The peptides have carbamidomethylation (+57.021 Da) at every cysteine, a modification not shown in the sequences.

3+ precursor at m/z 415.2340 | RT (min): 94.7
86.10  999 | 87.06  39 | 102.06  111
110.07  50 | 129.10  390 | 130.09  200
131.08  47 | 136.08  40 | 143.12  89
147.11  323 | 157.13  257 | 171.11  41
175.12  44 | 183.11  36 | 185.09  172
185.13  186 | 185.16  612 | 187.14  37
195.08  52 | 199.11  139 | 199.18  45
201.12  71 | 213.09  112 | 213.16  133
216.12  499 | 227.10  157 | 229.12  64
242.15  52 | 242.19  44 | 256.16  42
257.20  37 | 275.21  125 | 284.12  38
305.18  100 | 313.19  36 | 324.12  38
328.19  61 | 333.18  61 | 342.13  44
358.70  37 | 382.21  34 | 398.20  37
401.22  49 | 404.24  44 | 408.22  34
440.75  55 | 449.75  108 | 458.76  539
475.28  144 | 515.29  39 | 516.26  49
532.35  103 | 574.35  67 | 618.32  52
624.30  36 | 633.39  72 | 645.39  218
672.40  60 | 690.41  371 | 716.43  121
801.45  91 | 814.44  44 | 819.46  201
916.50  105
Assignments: y1 = 147.11, y2 = 275.21, y5 = 532.35, y6 = 633.39, y7 = 690.41, y8 = 819.46, y9 = 916.50, y9^2 = 458.76, y11^3 = 382.21, b2 = 213.16, b3 = 328.19, y1-18 = 129.10, y1-17 = 130.09, y2-18 = 257.20, y7-18 = 672.40, y8-18 = 801.45, y8-18^2 = 401.22, y9-18^2 = 449.75, a2 = 185.16, int SI-18 = 183.11, int DP-28 = 185.09, int PE-28 = 199.11, int SI = 201.12, int DP = 213.09, int PE = 227.10, int LD = 229.12, int IK = 242.19, int PEG = 284.12, int DPE-18 = 324.12, int DPE = 342.13, imm. L/I = 86.10, imm. E = 102.06
Best hit: VLDPEGTGSIKK (almost certain, 99%)
Chemical formula: C54H94N14O19 | Calculated mass: 1242.6820 Da | Matched intensity: 68% | Species: Danio rerio | Measured neutral mass: 1242.680 Da | Residues whose order the peaks leave open: G8-I10

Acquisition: The sample was prepared from Danio rerio. TCA precipitation, PreOmics iST tryptic digestion, C18 nanoLC (180 min gradient), Q Exactive Plus DDA top10 positive mode, label-free spectral counts. Digestion of the proteins employed trypsin.